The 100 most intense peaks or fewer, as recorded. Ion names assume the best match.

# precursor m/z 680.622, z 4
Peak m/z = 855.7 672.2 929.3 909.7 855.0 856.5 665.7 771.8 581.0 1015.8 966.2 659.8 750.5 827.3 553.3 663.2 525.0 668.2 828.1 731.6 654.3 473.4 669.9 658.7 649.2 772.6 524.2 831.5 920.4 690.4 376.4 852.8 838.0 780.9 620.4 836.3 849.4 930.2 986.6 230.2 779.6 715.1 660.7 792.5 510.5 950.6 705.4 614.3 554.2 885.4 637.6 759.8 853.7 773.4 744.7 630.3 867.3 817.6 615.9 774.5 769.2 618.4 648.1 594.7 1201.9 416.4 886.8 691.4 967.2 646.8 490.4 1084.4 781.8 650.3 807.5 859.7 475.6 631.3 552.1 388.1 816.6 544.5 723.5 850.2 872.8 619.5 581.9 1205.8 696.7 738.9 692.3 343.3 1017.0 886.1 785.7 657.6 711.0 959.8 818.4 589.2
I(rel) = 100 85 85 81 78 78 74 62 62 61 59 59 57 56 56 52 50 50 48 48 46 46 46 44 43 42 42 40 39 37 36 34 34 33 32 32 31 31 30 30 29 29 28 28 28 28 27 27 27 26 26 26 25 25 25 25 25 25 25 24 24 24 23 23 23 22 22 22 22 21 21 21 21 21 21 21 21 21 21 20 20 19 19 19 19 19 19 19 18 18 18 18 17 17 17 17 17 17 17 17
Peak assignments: y3 (416.4), b2 (490.4), y4 (553.3), y4 isotope (554.2), b3 (618.4), y10 2+ or b10 2+ (646.8), y5 (690.4), b4 (705.4), y11 2+ or b11 2+ (715.1), y12 2+ (771.8), b12 2+ (779.6), b5 (792.5), y13 2+ (836.3), b20 3+ (849.4), b13 2+ (852.8), y14 2+ or y7-NH3 (885.4), b14 2+ (909.7), y15 2+ (929.3), b7 (950.6), b15 2+ (966.2), b16 2+ or y8 (1015.8), b17 2+ (1084.4)
Match: [+229.1629]-FLQSSASVQNHEFLLVHHLQR
Probability: 99%
Alternatives: none in contention
PTMs: a TMT 6/10/11-plex tag on the N-terminus
Molecular formula: C120[13C]4H192N35[15N]O33
Bond coverage: 16 of 20
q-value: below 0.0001
From protein: Protein ELYS (AHCTF1, Q8WYP5)
Species: Homo sapiens
Neutral mass: 2718.459 Da
Residues whose order the peaks leave open: F1-L2, N10-E12, L19-Q20

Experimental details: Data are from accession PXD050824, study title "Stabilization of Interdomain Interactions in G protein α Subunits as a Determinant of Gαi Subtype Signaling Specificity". The sample originates from Homo sapiens. The proteins were cleaved with trypsin. Instrument: Orbitrap Fusion (fragmentation by CID). Expect fragment mass errors of up to 0.5 m/z.